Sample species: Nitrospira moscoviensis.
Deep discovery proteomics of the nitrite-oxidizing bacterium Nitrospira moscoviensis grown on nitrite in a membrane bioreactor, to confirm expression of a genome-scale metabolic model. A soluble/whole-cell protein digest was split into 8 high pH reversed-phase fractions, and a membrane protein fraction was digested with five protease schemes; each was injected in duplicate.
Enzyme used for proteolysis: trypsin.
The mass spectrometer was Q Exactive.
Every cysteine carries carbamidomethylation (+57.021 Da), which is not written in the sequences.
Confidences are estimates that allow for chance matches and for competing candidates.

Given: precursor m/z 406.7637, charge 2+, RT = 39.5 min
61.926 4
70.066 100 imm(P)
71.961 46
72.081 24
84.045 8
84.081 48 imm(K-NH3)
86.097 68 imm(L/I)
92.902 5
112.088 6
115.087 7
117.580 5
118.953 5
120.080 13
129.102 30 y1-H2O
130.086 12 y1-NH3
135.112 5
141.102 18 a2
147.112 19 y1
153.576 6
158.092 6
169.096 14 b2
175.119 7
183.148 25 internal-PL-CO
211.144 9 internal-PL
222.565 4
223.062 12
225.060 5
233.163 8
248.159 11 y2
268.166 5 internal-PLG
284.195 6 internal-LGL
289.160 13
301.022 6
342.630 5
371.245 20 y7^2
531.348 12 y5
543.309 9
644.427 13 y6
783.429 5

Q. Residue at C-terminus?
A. K = lysine.

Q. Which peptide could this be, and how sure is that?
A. APLGLLTK - very high, 99%

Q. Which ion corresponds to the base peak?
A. The peak at m/z 70.066 is imm(P): the immonium ion of proline.